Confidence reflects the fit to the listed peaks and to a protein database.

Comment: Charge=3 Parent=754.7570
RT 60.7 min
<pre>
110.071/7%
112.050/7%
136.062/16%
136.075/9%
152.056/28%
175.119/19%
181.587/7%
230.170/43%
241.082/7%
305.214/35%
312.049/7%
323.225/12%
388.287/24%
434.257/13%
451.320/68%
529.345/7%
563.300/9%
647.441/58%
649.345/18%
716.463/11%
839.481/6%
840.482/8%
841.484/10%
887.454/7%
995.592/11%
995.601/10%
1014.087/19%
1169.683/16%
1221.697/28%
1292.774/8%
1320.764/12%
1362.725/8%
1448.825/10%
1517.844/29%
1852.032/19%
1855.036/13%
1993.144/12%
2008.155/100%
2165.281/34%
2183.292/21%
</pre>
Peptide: (tmtpro)-EEK(tmtpro)PEVQS(ph)PVK(tmtpro)
Match confidence: very high
Not ruled out: none
Monoisotopic mass: 2261.2490 Da
Share of listed intensity explained: 40%
Backbone bonds with an ion: 8 of 10
Species: Mus musculus
Precursor neutral mass: 2261.249 Da
Peak assignments:
305.214  cleaved tag
434.257  b1
451.320  y1
563.300  b2
647.441  y3
716.463  y4-H3PO4
841.484  y9-H2O^2
995.601  b3
1169.683  y8-H3PO4
1221.697  b5
1292.774  a6
1320.764  b6
1448.825  b7
1517.844  b8-H3PO4

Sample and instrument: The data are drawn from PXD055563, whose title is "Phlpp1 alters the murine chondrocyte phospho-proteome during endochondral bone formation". Derived from Mus musculus. Recorded for this sample: material: chondrocytes; extract: phosphopeptide enriched (Fe-NTA); fraction: 07. The protease here was trypsin. Spectra were acquired on Orbitrap Fusion Lumos.